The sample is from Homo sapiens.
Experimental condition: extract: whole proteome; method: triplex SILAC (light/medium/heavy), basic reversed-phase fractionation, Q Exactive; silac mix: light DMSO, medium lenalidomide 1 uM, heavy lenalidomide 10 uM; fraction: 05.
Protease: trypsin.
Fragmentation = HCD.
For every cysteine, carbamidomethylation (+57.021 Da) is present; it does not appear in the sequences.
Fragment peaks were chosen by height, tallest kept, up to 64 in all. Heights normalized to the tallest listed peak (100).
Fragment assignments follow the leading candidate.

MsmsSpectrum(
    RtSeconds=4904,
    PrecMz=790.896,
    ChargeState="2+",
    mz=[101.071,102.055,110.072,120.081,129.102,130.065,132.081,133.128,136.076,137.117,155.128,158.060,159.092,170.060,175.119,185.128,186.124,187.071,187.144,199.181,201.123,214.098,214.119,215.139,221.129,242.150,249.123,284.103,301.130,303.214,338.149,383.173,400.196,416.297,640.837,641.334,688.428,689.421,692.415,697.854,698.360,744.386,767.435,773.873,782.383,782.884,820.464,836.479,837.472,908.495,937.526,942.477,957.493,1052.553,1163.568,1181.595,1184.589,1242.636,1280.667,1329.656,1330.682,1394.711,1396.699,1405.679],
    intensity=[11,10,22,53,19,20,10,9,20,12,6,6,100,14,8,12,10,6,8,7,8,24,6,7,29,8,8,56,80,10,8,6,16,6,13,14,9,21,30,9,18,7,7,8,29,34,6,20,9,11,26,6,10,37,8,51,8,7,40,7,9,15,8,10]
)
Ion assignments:
303.214  y2
416.297  y3
836.479  y6
937.526  y7
1052.553  y8
1181.595  y9
1280.667  y10
640.837  y10++
1394.711  y11
697.854  y11++
301.130  b2
400.196  b3
129.102  y1-H2O
284.103  b2-NH3
383.173  b3-NH3
782.383  parent-NH3++
186.124  internal NV-CO
214.119  internal NV
221.129  internal TF-CO
249.123  internal TF
102.055  imm. E
120.081  imm. F
159.092  imm. W
641.334  y10++ isotope
782.884  parent-NH3++ isotope
Possible sequences:
1. WNVEDTFSWLRK [99%]
Chemical formula: C74H105N19O20
Calculated mass: 1579.7783 Da
Backbone bonds with an ion: 8 of 11
Source protein: mRNA (2'-O-methyladenosine-N(6)-)-methyltransferase (PCIF1, Q9H4Z3)